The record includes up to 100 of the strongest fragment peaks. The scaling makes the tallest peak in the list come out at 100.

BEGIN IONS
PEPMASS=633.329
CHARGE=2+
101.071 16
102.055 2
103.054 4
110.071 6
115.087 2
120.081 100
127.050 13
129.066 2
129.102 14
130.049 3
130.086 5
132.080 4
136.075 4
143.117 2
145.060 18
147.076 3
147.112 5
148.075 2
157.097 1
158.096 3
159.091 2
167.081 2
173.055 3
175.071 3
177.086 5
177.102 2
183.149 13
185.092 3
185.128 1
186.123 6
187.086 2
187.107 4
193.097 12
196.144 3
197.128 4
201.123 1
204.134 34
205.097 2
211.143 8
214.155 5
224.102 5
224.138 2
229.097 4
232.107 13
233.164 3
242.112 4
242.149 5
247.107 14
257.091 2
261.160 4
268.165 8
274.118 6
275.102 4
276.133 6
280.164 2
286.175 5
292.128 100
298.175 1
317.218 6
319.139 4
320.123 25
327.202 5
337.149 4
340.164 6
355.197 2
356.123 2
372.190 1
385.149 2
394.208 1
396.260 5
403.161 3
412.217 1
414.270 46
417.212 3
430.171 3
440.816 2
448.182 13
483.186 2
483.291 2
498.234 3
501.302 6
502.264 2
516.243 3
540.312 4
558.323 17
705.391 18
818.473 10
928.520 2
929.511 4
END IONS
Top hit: (cam)-DFQLFGSPLGK (0.85)
Chemical formula: C59H88N14O17 | Backbone bonds with an ion: 10 of 10 | Observed mass: 1264.643 Da | Residues whose order the peaks leave open: none
Labelled peaks: immonium F = 120.081, a2+ = 292.128, y4+ = 414.270, y2+ = 204.134, b2+ = 320.123, a1+ = 145.060, y7+ = 705.391, y6+ = 558.323, immonium Q = 101.071, y1-H2O+ = 129.102, PL-CO internal = 183.149, b3+ = 448.182, y8+ = 818.473, PL internal = 211.143, PLG internal = 268.165, y3+ = 317.218, y2-H2O+ = 186.123, y5+ = 501.302, FQ internal = 276.133, GSP-H2O internal = 224.102, y5-H2O++ = 242.149, y1+ = 147.112, y1-NH3+ = 130.086, y4-H2O+ = 396.260, y6-H2O+ = 540.312, y9-NH3+ = 929.511, GSP internal = 242.112, LF internal = 261.160, y2-NH3+ = 187.107, LF-CO internal = 233.164, b3-H2O+ = 430.171, b1+ = 173.055, SP internal = 185.092, GSPL internal = 355.197, SPL-H2O internal = 280.164, y5-H2O+ = 483.291, FG-CO internal = 177.102, FG internal = 205.097, y9-H2O+ = 928.520, SP-H2O internal = 167.081, SPL internal = 298.175, SP-CO internal = 157.097

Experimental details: Biological source: Rattus norvegicus. Sample details: method: nanoLC-MS/MS, data-dependent acquisition, label-free. Digest: trypsin.